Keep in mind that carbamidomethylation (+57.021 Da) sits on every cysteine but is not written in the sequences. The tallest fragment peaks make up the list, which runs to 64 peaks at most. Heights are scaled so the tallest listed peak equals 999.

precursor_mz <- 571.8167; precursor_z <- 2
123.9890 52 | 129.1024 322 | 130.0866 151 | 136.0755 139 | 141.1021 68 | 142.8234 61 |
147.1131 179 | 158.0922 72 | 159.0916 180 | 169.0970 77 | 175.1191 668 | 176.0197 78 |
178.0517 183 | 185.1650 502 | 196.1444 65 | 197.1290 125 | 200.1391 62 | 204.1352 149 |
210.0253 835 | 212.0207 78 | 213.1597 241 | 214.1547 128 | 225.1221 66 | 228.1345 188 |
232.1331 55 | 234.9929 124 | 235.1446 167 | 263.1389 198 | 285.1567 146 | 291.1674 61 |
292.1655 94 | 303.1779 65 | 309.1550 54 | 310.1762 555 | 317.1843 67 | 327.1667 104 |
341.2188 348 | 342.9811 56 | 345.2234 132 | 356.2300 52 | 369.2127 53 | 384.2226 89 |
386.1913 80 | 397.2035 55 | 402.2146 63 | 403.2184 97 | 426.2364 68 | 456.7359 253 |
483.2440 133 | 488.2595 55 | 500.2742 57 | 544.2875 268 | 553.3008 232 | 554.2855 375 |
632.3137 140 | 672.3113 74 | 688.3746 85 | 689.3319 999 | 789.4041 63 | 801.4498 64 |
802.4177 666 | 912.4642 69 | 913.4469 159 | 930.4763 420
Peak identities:
  175.1191 y1 +R
  303.1779 y2 +Q
  488.2595 y4 +NA
  632.3137 y6 +GS
  689.3319 y7 +G
  802.4177 y8 +L
  930.4763 y9 +Q
  213.1597 b2 +IV
  341.2188 b3 +Q
  158.0922 y1-17
  672.3113 y7-17
  912.4642 y9-18
  913.4469 y9-17
  456.7359 y9-18^2
  185.1650 a2
  200.1391 VQ-28 internal
  228.1345 VQ internal
Ranking:
  IVQLGGSNAQR	confident
Elemental formula: C47H83N17O16 | Monoisotopic mass: 1141.6204 Da | Precursor error: -1.3 ppm | Protein: Tetratricopeptide repeat protein 38 (TTC38, Q5R3I4) | Protein's organism: Homo sapiens

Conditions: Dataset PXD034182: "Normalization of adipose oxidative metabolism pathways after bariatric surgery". The biological material was derived from Homo sapiens. Protein digestion was performed with trypsin. Spectra from Q Exactive HF, fragmentation method HCD.